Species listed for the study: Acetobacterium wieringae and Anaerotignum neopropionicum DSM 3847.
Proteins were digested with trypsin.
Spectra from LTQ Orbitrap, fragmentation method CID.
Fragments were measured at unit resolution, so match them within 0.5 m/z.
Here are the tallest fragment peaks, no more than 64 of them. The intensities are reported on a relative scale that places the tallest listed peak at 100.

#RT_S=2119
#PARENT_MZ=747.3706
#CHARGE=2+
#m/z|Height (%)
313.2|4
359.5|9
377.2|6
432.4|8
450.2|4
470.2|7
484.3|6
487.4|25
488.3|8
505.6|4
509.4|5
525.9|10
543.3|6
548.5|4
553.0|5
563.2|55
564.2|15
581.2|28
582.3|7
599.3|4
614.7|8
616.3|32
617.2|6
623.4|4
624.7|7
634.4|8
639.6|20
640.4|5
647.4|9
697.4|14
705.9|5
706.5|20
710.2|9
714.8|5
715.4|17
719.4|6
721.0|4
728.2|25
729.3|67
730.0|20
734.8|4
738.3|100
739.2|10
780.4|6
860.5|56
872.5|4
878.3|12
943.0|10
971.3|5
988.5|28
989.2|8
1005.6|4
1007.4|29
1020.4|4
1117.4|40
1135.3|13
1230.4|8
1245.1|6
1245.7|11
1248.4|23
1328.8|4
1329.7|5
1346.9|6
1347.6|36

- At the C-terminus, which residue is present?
  Lysine, symbol K.

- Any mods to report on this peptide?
  Yes, record oxidation on M1.

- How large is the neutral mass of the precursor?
  1492.727 Da; that is (m/z − 1.00728) times 2.

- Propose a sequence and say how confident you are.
  M(ox)TQEQMLEQIVK, probability 99%

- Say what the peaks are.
  377.2 (b3); 470.2 (y4-NH3); 487.4 (y4); 599.3 (y5-NH3); 616.3 (y5); 623.4 (y10++); 634.4 (b5); 729.3 (y6); 738.3 (prec-H2O++); 860.5 (y7); 878.3 (b7); 988.5 (y8); 989.2 (b8-H2O); 1007.4 (b8); 1117.4 (y9); 1135.3 (b9); 1230.4 (b10-H2O); 1245.7 (y10); 1248.4 (b10); 1347.6 (b11)